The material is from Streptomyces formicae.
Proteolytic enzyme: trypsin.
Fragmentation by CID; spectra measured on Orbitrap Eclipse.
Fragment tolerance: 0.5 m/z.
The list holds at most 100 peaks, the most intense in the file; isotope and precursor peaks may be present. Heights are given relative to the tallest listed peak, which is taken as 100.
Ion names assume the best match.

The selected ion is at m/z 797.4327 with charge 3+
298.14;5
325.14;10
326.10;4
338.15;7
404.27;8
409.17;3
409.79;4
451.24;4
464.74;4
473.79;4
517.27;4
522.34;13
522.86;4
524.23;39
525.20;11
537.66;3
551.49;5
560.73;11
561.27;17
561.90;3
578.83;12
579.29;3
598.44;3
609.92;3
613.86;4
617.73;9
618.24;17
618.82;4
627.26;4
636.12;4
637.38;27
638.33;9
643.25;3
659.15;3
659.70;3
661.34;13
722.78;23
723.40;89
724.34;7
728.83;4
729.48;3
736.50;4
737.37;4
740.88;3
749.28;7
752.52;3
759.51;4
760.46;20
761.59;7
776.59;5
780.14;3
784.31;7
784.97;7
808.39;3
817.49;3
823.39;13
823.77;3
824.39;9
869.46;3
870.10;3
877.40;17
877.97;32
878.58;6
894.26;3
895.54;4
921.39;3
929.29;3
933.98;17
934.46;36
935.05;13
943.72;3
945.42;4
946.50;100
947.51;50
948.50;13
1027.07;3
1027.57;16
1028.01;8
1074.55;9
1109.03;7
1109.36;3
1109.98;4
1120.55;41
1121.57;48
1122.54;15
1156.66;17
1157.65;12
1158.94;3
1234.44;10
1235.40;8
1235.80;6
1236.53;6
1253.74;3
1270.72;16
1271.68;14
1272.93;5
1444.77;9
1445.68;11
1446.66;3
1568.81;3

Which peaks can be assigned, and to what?
338.15  y2
404.27  b1
517.27  b2
522.34  b8(2+)
524.23  y3
525.20  y3 iso1
561.27  y8(2+)
578.83  b9(2+)
618.24  y9(2+)
637.38  y4
638.33  y4 iso1
661.34  b4
722.78  y11(2+)
760.46  b5
761.59  b5 iso1
817.49  b6
823.39  y5
877.97  b14(2+)
934.46  b15(2+)
946.50  b7
947.51  b7 iso1
1027.07  b16(2+)
1120.55  y8
1156.66  b9
1157.65  b9 iso1
1234.44  y9
1235.40  y9 iso1
1270.72  b10
1271.68  b10 iso1
1444.77  y11

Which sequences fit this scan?
(tmtpro)-VLGSVGEPINPEAWIWYR
Conf.: 99%
Could also be: none

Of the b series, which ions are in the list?
b1, b2, b4, b5, b6, b7, b8, b9, b10, b14, b15 and b16.

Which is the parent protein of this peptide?
Acetyl-coenzyme A synthetase (acsA, A0A291QD06), residues 383 to 400.

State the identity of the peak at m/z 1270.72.
Peak m/z 1270.72 -> b10: the first 10 residues (VLGSVGEPIN), charge 1+.